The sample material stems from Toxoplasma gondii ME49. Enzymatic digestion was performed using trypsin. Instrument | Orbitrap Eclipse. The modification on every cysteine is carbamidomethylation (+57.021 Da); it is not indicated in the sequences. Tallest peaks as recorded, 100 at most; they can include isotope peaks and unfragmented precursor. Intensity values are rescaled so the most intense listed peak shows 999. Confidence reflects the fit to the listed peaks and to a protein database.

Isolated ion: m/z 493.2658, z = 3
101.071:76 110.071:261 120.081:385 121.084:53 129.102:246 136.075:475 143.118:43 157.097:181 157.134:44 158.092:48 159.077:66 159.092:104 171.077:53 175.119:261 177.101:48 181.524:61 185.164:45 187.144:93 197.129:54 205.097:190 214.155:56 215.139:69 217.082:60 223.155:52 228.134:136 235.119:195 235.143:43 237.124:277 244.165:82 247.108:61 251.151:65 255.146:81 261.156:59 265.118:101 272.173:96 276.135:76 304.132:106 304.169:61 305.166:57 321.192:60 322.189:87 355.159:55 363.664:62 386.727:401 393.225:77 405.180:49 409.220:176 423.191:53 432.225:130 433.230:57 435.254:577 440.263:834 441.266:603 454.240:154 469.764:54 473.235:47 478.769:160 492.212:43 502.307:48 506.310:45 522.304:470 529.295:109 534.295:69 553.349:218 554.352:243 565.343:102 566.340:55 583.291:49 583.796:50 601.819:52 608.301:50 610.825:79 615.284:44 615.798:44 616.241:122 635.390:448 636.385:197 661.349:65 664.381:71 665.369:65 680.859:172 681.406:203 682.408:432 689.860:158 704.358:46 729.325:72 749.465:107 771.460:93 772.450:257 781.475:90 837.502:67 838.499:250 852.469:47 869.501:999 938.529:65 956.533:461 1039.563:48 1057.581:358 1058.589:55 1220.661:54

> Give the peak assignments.
175.119: y1 +R, 322.189: y2 +F, 409.220: y3 +S, 522.304: y4 +L, 635.390: y5 +I, 772.450: y6 +H, 386.727: y6(2+), 869.501: y7 +P, 435.254: y7(2+), 956.533: y8 +S, 478.769: y8(2+), 1057.581: y9 +T, 529.295: y9(2+), 610.825: y10(2+) +Y, 661.349: y11(2+) +T, 689.860: y12(2+) +G, 157.097: b2 +VG, 158.092: y1-17, 852.469: y7-17, 938.529: y8-18, 469.764: y8-18(2+), 1039.563: y9-18, 601.819: y10-18(2+), 680.859: y12-18(2+), 129.102: a2, 159.077: int GT, 223.155: int HI-28, 235.119: int PH, 237.124: int TY-28, 247.108: int TY-18, 251.151: int HI, 265.118: int TY, 423.191: int GTYT, 110.071: Imm-H, 120.081: Imm-F, 136.075: Imm-Y, 121.084: Imm-F isotope, 1058.589: y9 isotope

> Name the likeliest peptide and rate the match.
VGTYTSPHILSFR
Assignment confidence: very strong
Further peaks fit a co-eluting peptide: FGVQIPAPR, charge 2, m/z 492.78; its peaks: 205.097: b2, 272.173: y2, 432.225: b4, 440.263: y4, 553.349: y5, 681.406: y6